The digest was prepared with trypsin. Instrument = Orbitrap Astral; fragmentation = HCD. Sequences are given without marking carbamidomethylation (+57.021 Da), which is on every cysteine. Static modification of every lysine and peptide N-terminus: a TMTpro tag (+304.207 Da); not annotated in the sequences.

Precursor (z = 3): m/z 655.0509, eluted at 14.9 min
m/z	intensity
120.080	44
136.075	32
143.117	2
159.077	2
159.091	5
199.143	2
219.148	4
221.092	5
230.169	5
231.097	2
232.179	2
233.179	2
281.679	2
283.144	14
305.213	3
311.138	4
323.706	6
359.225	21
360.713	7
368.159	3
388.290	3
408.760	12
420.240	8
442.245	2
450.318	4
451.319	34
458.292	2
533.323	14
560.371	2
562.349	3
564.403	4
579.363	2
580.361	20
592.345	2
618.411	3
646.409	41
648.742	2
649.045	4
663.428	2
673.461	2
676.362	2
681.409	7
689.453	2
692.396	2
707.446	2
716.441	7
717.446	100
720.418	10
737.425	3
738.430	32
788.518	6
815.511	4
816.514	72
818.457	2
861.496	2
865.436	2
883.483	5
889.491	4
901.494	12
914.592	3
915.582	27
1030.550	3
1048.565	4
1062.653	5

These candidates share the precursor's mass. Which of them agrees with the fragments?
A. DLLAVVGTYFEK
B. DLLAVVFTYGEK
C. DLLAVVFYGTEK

DLLAVVFYGTEK, option C. b and y ions that find a matching peak: 9 for A, 11 for B and 13 for C.

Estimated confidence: 0.99
Peak labels: immonium F (120.080); immonium Y (136.075); int(GT) (159.077); int(VV) (199.143); int(YG) (221.092); int(TE) (231.097); y2-H2O^2 (281.679); int(FY-CO) (283.144); whole tag (305.213); int(FY) (311.138); y4-H2O^2 (360.713); int(FYG) (368.159); b1 (420.240); y5-H2O^2 (442.245); y1 (451.319); b2 (533.323); y2-H2O (562.349); y2 (580.361); a3 (618.411); b3 (646.409); precursor-H2O^3 (649.045); y3 (681.409); a4 (689.453); b4 (717.446); y4-H2O (720.418); y4 (738.430); a5 (788.518); b5 (816.514); y5-H2O (883.483); y5 (901.494); b6 (915.582); y6-H2O (1030.550); y6 (1048.565); b7 (1062.653)